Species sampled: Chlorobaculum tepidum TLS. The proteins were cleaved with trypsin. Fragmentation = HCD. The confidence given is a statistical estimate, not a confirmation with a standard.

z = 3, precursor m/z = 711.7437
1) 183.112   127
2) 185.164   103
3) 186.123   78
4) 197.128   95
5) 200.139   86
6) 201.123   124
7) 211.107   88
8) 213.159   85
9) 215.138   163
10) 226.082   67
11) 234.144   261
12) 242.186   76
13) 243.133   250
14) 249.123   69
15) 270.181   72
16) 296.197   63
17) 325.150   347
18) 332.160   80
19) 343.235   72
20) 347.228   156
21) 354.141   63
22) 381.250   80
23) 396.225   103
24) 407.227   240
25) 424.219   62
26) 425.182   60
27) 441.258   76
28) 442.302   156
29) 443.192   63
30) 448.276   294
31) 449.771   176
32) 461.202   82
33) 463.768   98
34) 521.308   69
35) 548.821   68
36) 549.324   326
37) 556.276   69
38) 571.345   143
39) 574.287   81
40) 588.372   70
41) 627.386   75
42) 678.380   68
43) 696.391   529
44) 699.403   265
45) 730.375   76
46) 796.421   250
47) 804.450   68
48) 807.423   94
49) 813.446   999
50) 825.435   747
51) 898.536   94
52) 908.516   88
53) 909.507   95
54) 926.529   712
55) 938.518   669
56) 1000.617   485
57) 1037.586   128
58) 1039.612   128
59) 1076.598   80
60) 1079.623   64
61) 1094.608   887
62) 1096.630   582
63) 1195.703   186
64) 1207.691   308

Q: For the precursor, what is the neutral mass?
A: Neutral mass = 3 × (m/z − 1.00728) = 2132.209 Da.

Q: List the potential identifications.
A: KLTVEQNILGVLEFTTLSK
Posterior probability: 99%

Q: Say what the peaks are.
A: b7 (813.45), y10 (1094.61), y7 (825.44), b8 (926.53), y8 (938.52), b10 (1096.63), y6 (696.39), y5 (549.32), y11 (1207.69), y4 (448.28), b6 (699.40), y2 (234.14), int. LE (243.13), b7-NH3 (796.42), b7 2+ (407.23), b11 (1195.70), int. LT (215.14), y3 (347.23), b4 (442.30), b5 (571.35), y9 (1037.59), b9 (1039.61), int. TV-H2O (183.11), int. TV (201.12), int. VL-CO (185.16), b8 2+ (463.77), int. LT-H2O (197.13), b8-NH3 (909.51), a8 (898.54), y7-H2O (807.42), b8-H2O (908.52), int. VL (213.16), y10-H2O (1076.60), b2 (242.19), int. LGV (270.18), b3 (343.24), int. FT (249.12), b10 2+ (548.82), y6-H2O (678.38)

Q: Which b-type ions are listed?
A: b2, b3, b4, b5, b6, b7, b8, b9, b10 and b11.

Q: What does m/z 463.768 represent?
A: m/z 463.768 is labelled b8 2+, which refers to the first 8 residues (KLTVEQNI), charge 2+.